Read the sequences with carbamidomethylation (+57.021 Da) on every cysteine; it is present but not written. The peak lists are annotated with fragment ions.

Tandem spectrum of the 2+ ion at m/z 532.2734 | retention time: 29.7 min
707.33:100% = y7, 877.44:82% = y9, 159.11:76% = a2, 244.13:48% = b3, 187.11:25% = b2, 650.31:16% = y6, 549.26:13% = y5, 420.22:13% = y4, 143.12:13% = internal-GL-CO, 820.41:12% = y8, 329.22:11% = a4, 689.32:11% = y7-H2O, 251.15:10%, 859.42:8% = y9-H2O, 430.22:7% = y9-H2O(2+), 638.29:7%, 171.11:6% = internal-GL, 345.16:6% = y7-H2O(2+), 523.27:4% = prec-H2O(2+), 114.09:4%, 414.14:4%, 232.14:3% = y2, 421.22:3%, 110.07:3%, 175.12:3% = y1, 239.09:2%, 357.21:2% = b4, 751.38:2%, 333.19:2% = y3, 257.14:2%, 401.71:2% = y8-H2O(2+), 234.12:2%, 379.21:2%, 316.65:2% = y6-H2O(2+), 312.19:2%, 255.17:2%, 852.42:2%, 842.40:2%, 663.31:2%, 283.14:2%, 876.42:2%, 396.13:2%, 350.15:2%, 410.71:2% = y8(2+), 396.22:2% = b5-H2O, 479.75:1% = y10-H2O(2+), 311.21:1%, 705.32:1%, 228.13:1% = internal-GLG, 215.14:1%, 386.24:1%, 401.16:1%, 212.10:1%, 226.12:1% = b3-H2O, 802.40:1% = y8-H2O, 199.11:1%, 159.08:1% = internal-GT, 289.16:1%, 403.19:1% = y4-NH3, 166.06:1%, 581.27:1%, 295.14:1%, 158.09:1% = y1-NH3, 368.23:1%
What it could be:
1) SVGLGTESTGR (0.99)
Precursor mass error: +1.6 ppm
Source protein: Beta-galactosidase-1-like protein 3 (GLB1L3, Q8NCI6)
Location: 65-75
Residues the ladder does not order: S1-V2

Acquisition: The origin of the sample is Homo sapiens. Proteins were digested with trypsin. These are HCD spectra.